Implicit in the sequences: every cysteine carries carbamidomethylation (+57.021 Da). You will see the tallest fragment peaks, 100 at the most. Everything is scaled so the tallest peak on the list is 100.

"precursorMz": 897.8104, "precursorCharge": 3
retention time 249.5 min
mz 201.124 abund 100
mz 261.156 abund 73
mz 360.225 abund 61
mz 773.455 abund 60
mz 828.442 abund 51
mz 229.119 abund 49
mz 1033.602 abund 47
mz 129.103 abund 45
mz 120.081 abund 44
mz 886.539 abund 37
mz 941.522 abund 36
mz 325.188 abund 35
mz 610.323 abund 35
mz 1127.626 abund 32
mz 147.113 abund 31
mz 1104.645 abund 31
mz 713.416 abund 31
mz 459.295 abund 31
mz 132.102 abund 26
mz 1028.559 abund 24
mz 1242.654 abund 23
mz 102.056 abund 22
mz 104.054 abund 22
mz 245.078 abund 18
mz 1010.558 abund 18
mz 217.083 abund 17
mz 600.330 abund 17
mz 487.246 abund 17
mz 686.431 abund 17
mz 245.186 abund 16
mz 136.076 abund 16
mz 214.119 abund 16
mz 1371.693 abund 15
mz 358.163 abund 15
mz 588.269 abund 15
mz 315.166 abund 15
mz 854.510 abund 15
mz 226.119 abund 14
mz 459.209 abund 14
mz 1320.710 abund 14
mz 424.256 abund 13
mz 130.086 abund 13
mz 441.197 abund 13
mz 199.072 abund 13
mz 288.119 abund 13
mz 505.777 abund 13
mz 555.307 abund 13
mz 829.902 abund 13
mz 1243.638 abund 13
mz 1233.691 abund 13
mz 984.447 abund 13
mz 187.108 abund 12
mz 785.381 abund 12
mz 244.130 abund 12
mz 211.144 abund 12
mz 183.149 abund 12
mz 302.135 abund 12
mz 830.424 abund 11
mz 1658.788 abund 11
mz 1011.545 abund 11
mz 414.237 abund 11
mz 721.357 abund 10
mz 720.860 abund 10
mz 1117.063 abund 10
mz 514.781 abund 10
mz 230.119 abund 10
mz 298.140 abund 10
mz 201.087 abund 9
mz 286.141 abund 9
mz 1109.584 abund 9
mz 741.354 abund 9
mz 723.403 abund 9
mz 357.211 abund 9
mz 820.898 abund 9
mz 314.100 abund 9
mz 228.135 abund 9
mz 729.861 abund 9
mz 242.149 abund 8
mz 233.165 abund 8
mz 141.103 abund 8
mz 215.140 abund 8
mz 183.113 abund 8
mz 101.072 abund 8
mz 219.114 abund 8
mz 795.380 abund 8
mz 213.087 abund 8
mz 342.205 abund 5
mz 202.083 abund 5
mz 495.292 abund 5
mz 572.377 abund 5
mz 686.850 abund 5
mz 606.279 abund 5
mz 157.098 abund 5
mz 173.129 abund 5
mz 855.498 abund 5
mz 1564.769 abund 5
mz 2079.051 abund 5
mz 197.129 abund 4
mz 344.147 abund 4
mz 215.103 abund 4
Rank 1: RMAQLLDLSVDESEAFLSNLVVNK - firm, 99%
Molecular formula: C117H195N31O39S | Intensity explained: 74% | Backbone bonds with an ion: 19 of 23 | Species: Homo sapiens | Stretches of unproven order: R1-Q4, S18-N19
Explained peaks: 101.072 -> immonium Q | 102.056 -> immonium E | 104.054 -> immonium M | 120.081 -> immonium F | 129.103 -> y1-H2O | 130.086 -> y1-NH3 | 147.113 -> y1 | 173.129 -> internal-LS-CO | 183.113 -> internal-LS-H2O | 187.108 -> internal-SV | 199.072 -> internal-ES-H2O | 201.087 -> internal-EA | 201.124 -> internal-LS | 202.083 -> internal-SN | 214.119 -> internal-VN | 215.103 -> internal-VD | 217.083 -> internal-ES | 219.114 -> internal-AF | 228.135 -> internal-NL | 229.119 -> internal-LD | 230.119 -> internal-LD 13C | 242.149 -> internal-QL | 244.130 -> b4^2+ | 245.078 -> internal-DE | 261.156 -> y2 | 288.119 -> internal-SEA | 302.135 -> internal-SVD | 315.166 -> internal-LSN | 342.205 -> internal-LLD | 344.147 -> internal-VDE | 357.211 -> b6^2+ | 360.225 -> y3 | 414.237 -> internal-SNLV | 459.295 -> y4 | 487.246 -> b4 | 505.777 -> b9-H2O^2+ | 514.781 -> b9^2+ | 555.307 -> b10-H2O^2+ | 572.377 -> y5 | 600.330 -> b5 | 713.416 -> b6 | 720.860 -> b13-H2O^2+ | 721.357 -> b13-NH3^2+ | 729.861 -> b13^2+ | 773.455 -> y7 | 785.381 -> b14-H2O^2+ | 820.898 -> b15-H2O^2+ | 828.442 -> b7 | 829.902 -> b15^2+ | 886.539 -> y8 | 941.522 -> b8 | 1010.558 -> b9-H2O | 1028.559 -> b9 | 1033.602 -> y9 | 1104.645 -> y10 | 1117.063 -> b20^2+ | 1127.626 -> b10 | 1233.691 -> y11 | 1242.654 -> b11 | 1320.710 -> y12 | 1371.693 -> b12

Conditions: Organism(s): Homo sapiens. Recorded for this sample: material: cell line; strain: TOV112D. Cleaved with trypsin. Tandem mass spectra were obtained by HCD.